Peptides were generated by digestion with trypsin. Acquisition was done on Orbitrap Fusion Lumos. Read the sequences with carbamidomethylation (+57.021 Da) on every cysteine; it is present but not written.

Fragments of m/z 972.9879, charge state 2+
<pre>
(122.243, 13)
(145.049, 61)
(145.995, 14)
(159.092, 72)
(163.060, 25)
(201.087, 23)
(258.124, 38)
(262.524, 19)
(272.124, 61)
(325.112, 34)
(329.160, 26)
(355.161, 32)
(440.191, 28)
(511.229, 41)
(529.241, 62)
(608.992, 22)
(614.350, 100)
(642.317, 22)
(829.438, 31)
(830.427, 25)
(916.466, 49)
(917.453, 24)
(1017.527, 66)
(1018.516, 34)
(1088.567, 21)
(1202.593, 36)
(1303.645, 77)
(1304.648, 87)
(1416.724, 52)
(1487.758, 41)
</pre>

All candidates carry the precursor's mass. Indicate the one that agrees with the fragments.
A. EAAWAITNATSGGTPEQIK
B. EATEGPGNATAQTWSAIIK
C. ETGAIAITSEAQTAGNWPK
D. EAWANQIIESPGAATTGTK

Best fit: A
Count of matched b and y ions: 13 for A, 1 for B, 1 for C and 2 for D.

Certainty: very high
Assignments:
y5: 614.35
y8: 829.44
y9: 916.47
y10: 1017.53
y11: 1088.57
y12: 1202.59
y13: 1303.65
y14: 1416.72
y15: 1487.76
b2: 201.09
b3: 272.12
b5: 529.24
b6: 642.32
b4-H2O: 440.19
b5-H2O: 511.23
internal AW: 258.12
internal AAW: 329.16
internal PEQ: 355.16
Imm-W: 159.09
y13 M+1: 1304.65